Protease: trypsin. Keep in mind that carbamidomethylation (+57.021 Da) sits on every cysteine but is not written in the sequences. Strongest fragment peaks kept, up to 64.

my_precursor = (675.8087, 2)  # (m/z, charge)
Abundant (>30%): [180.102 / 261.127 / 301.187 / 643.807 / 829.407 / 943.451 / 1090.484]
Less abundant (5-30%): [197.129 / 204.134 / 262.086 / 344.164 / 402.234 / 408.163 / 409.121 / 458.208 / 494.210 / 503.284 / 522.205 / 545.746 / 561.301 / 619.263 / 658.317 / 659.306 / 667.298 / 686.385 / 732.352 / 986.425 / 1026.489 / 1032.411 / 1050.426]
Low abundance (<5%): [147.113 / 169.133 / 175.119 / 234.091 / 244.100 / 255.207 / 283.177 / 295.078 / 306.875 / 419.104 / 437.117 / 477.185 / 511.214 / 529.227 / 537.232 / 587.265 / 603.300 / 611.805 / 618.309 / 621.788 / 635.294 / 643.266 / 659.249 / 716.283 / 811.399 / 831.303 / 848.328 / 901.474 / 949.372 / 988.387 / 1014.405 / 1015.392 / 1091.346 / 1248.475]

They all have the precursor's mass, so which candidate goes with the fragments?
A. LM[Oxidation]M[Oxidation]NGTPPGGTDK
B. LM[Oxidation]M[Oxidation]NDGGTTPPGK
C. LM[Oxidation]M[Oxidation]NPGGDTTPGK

Option C.

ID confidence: 99%
Peak identities:
ion	m/z
y1+	147.113
b2-CH4SO+	197.129
y2+	204.134
int M[Oxidation]N-CO	234.091
b2+	261.127
int M[Oxidation]N	262.086
y3-H2O+	283.177
int M[Oxidation]M[Oxidation]	295.078
y3+	301.187
b3-CH4SO+	344.164
y4+	402.234
b3+	408.163
int M[Oxidation]M[Oxidation]N	409.121
b4-CH4SO+	458.208
a4+	494.210
y5+	503.284
b4+	522.205
int PGGDTT	529.227
y11-NH3++	537.232
y11++	545.746
y6+	618.309
b5+	619.263
p-CH4SO++	643.807
b6-NH3+	659.249
p-NH3++	667.298
y8+	732.352
y9-H2O+	811.399
y9+	829.407
b8-NH3+	831.303
b8+	848.328
y10+	943.451
b9+	949.372
b10-CH4SO+	986.425
y11-CH4SO+	1026.489
b10-H2O+	1032.411
b10+	1050.426
y11+	1090.484